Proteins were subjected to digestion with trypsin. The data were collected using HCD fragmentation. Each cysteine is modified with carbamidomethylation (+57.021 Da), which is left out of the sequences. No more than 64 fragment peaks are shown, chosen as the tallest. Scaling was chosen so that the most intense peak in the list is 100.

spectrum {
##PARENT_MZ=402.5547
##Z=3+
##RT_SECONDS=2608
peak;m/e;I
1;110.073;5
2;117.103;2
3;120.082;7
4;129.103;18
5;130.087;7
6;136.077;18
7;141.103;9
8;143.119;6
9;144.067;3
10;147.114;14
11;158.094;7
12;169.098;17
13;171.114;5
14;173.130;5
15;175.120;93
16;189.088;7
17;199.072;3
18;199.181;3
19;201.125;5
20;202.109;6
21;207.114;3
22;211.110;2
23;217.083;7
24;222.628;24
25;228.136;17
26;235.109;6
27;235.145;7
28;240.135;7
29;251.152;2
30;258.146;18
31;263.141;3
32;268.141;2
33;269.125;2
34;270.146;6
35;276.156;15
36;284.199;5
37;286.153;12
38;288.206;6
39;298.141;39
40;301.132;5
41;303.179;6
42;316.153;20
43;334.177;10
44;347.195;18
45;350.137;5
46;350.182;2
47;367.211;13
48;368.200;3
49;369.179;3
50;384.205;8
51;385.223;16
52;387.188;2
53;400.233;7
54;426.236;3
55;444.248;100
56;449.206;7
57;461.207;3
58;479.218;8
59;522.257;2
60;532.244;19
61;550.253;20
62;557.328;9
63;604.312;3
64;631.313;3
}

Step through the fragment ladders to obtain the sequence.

The 3+ precursor ion, m/z 402.5547, has neutral mass 1204.642 Da.

Here is the y series, read from the C-terminus and starting from water plus a proton (19.018):
y1 147.114: +128.096 = K
y2 276.156: +129.042 = E
y3 347.195: +71.039 = A
y4 444.248: +97.053 = P
y5 557.328: +113.080 = L/I
Interval from the last y ion to the full peptide (MH+): 648.32 = residues not identified by this step

b ladder, starting at 1.007 for a proton, read from the N-terminus:
b2 217.083: +216.076 = a gap that could be D + T, or E + S
b3 316.153: +99.070 = V
b4 479.218: +163.065 = Y
b5 550.253: +71.035 = A

The complement of y 557.328 lies 99.08 from b 550.253: V

From these steps alone: <gap 216.076>VYAVLPAEK. Read L as L or I.

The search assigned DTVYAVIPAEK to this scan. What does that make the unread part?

DT accounts for the 216.076 gap (calc. 216.075).
Total: 1204.634 Da calculated, 1204.642 Da from the precursor.

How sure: 0.99
Peak labels: 129.103: y1-H2O, 130.087: y1-NH3, 136.077: Imm-Y, 141.103: PA-CO internal, 143.119: AV-CO internal, 147.114: y1, 169.098: PA internal, 171.114: AV internal, 173.130: TV-CO internal, 189.088: a2, 199.072: b2-H2O, 201.125: TV internal, 207.114: YA-CO internal, 217.083: b2, 222.628: y4 2+, 235.109: YA internal, 235.145: VY-CO internal, 258.146: y2-H2O, 263.141: VY internal, 276.156: y2, 284.199: AVI internal, 298.141: b3-H2O, 316.153: b3, 334.177: VYA internal, 347.195: y3, 426.236: y4-H2O, 444.248: y4, 461.207: b4-H2O, 479.218: b4, 522.257: a5, 532.244: b5-H2O, 550.253: b5, 557.328: y5, 631.313: b6-H2O